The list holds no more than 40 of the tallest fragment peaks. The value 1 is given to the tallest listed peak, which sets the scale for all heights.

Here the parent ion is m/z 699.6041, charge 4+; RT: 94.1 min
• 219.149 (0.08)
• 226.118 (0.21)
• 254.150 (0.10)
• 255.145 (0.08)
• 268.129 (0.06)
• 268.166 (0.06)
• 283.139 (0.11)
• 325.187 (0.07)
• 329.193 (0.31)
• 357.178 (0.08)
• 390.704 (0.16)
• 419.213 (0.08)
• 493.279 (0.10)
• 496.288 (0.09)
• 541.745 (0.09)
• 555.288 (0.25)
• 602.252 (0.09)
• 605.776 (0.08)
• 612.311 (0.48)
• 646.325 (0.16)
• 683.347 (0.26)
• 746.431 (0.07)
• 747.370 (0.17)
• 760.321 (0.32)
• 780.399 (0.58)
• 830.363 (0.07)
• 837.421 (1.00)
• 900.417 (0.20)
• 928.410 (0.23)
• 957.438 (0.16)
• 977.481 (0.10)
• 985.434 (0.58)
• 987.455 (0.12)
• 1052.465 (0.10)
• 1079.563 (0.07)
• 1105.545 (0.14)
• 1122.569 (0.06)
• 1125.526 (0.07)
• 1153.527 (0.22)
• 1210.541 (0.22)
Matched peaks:
| m/z | ion |
|---|---|
| 226.118 | int GPA |
| 254.150 | int GPV |
| 255.145 | y2-NH3 |
| 283.139 | int GPQ |
| 325.187 | int AGPV |
| 329.193 | y3 |
| 541.745 | b12²⁺ |
| 602.252 | b6 |
| 605.776 | b14²⁺ |
| 760.321 | b8 |
| 900.417 | a10 |
| 928.410 | b10 |
| 957.438 | a11 |
| 985.434 | b11 |
| 1079.563 | y11 |
| 1125.526 | a13 |
| 1153.527 | b13 |
| 1210.541 | b14 |
Best match: SGDRGETGPAGPAGPVGPVGARGP(+15.99)AGPQGPR
Confidence: 10%
Other candidates: SGDRGETGPAGPAGPVGPVGARGPAGP(+15.99)QGPR 10%; SGDRGETGPAGPAGP(+15.99)VGPVGARGPAGPQGPR 5%; SGDRGETGPAGPAGPVGP(+15.99)VGARGPAGPQGPR 5%
These differ only in where the modification sits.

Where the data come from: Source organism: Homo sapiens. Nuclear extracts immunopurified with anti-BRD4 or IgG resin; on-bead Lys-C/glycine protease digest, reduction, alkylation, trypsin digestion; nanoLC (UltiMate 3000 RSLC) Q Exactive, data-dependent top-12 HCD. Recorded for this sample: strain: MV4-11; material: nuclear extract of leukemia cells; treatment: IgG control pull-down; extract: BRD4 immunopurification, on-bead digest. The digest was prepared with trypsin. Recorded with HCD fragmentation (instrument: Q Exactive).